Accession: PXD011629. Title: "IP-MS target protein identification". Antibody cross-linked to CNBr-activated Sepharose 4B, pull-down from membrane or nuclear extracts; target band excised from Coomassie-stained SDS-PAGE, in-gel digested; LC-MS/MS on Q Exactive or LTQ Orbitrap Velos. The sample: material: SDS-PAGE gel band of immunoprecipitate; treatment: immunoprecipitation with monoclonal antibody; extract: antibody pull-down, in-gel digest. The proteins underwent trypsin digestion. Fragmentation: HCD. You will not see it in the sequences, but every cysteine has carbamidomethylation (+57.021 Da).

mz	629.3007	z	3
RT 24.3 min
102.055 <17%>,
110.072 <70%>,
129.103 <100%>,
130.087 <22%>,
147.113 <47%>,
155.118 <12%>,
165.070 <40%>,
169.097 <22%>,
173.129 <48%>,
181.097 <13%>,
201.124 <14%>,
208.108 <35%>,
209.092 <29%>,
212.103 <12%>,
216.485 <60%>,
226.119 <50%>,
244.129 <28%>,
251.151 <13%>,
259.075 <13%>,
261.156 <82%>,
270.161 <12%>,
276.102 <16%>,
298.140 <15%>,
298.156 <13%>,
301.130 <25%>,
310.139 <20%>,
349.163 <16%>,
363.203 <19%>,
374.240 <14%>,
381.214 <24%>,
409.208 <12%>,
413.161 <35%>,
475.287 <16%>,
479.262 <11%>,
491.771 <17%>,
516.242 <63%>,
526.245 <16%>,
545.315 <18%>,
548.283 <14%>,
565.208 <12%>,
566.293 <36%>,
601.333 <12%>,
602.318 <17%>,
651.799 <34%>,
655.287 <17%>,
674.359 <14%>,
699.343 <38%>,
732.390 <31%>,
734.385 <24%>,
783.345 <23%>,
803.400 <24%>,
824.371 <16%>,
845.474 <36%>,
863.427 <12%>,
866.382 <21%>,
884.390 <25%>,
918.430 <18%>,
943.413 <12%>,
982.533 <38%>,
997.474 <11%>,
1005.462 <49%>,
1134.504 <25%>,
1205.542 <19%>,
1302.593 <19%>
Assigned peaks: 147.113: y1 | 545.315: y4 | 674.359: y5 | 803.400: y6 | 918.430: y7 | 1005.462: y8 | 1134.504: y9 | 1205.542: y10 | 1302.593: y11 | 651.799: y11 2+ | 226.119: b2 | 129.103: y1-H2O | 130.087: y1-NH3 | 208.108: b2-H2O | 209.092: b2-NH3 | 310.139: b3-NH3 | 409.208: b4-NH3 | 479.262: b5-H2O | 566.293: b6-H2O | 734.385: b8-H2O | 863.427: b9-H2O | 298.140: int. PAE | 102.055: immonium E
Best match: QPTVASPAESDEENRQK
Match confidence: 99%
Alternatives: none close
Modifications: none; Matched intensity: 39%; Bond coverage: 10 of 16; Source protein: DNA-binding protein SATB1 (SATB1, Q01826); Species: Homo sapiens; Order not shown by the fragments: Q1-P2, T3-S6, N14-Q16